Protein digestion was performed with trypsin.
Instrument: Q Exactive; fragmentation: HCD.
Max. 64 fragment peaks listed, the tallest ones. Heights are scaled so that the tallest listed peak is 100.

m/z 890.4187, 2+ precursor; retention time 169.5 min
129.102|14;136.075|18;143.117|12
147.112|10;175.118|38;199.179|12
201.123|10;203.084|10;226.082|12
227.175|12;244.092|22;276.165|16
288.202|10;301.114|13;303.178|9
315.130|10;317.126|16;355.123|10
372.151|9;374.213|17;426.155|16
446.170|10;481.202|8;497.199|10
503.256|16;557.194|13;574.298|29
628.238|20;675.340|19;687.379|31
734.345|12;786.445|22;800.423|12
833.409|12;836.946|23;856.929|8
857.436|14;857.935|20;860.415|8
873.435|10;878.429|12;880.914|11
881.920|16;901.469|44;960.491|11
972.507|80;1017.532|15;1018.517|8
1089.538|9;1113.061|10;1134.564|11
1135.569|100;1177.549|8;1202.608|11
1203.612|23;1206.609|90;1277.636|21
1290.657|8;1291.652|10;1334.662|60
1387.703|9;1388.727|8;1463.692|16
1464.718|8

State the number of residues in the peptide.
Peptide length = 17 residues.

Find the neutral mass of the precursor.
The m/z less the proton mass (1.00728), all multiplied by 2, is 1778.823 Da.

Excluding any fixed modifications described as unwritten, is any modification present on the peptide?
No modifications to list.

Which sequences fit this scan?
MANEGAAYADVLAEAQR
Estimated confidence: very high, 99%

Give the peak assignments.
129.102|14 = none;136.075|18 = imm. Y;143.117|12 = none
147.112|10 = none;175.118|38 = y1;199.179|12 = none
201.123|10 = none;203.084|10 = b2;226.082|12 = int NE-H2O
227.175|12 = none;244.092|22 = int NE;276.165|16 = none
288.202|10 = none;301.114|13 = int NEG;303.178|9 = y2
315.130|10 = int ANE;317.126|16 = b3;355.123|10 = none
372.151|9 = int ANEG;374.213|17 = y3;426.155|16 = none
446.170|10 = b4;481.202|8 = none;497.199|10 = none
503.256|16 = y4;557.194|13 = b6-NH3;574.298|29 = y5
628.238|20 = b7-NH3;675.340|19 = none;687.379|31 = y6
734.345|12 = none;786.445|22 = y7;800.423|12 = none
833.409|12 = none;836.946|23 = none;856.929|8 = none
857.436|14 = none;857.935|20 = none;860.415|8 = none
873.435|10 = none;878.429|12 = none;880.914|11 = none
881.920|16 = none;901.469|44 = y8;960.491|11 = none
972.507|80 = y9;1017.532|15 = none;1018.517|8 = none
1089.538|9 = none;1113.061|10 = none;1134.564|11 = none
1135.569|100 = y10;1177.549|8 = none;1202.608|11 = none
1203.612|23 = none;1206.609|90 = y11;1277.636|21 = y12
1290.657|8 = none;1291.652|10 = none;1334.662|60 = y13
1387.703|9 = none;1388.727|8 = none;1463.692|16 = none
1464.718|8 = none